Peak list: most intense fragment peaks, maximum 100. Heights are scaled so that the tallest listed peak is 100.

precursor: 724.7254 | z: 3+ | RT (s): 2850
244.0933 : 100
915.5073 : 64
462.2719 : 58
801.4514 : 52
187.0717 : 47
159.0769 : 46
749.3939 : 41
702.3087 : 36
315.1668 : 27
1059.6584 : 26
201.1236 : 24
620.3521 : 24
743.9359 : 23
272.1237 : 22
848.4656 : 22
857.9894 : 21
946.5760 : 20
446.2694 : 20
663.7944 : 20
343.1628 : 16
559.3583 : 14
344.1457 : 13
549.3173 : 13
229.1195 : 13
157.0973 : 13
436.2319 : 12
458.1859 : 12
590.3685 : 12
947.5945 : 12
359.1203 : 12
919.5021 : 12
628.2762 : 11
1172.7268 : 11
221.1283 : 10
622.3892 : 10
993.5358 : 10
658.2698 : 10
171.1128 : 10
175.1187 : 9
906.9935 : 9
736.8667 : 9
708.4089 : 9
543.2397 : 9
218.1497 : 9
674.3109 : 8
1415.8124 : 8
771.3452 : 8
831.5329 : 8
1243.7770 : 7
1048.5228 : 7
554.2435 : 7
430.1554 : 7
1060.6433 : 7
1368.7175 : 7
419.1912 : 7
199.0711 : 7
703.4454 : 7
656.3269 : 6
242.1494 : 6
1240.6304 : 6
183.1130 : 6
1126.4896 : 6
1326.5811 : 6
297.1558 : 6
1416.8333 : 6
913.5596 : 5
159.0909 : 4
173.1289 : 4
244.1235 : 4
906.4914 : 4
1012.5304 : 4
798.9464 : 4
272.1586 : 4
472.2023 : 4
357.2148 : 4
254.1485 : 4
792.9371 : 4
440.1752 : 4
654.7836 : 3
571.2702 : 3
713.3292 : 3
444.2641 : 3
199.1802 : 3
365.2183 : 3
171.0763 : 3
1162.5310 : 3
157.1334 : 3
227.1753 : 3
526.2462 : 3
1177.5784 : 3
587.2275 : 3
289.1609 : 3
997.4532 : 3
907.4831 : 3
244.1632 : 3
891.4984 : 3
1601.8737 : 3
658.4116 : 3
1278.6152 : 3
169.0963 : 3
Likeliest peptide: DAGVDIDAGDALIDKIKPFAK
Estimated probability: 99%
PTMs: none
Molecular formula: C97H158N24O32
Monoisotopic mass: 2171.1474 Da
Cleavages seen: 17 of 20
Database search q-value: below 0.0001
Residues whose order the peaks leave open: D1-A2, G9-D10, A20-K21
What each peak is:
157.10 internal GV
159.08 a2
183.11 y3++
187.07 b2
199.18 internal LI-CO
201.12 y2-NH3
218.15 y2
227.18 internal LI
229.12 internal DI
244.09 b3
272.12 internal GVD
315.17 a4
343.16 b4
344.15 internal DID
357.21 internal IDK
359.12 internal DAGD
365.22 y3
440.18 b5-H2O
458.19 b5
462.27 y4
571.27 b6
590.37 y5
622.39 y11++
703.45 y6
708.41 y13++
743.94 y14++
792.94 y15-NH3++
801.45 y15++
831.53 y7
857.99 y16++
906.49 y17-H2O++
906.99 y17-NH3++
915.51 y17++
946.58 y8
993.54 y19++
1059.66 y9
1172.73 y10
1243.78 y11
1415.81 y13
1601.87 y15

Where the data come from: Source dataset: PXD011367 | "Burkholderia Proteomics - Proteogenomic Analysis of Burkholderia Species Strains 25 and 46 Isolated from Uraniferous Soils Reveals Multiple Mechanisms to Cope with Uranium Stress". Sample from Burkholderia sp. H5.7(2011). Experimental condition: strain: SRS-46; genome: SAMN08567954; material: cells; treatment: untreated (no uranium); dose: 0 µM uranium; time: 1 day; medium: 4 M medium with 0.04% yeast extract. Digestion was done with trypsin. Measurements were performed with Q Exactive as the instrument.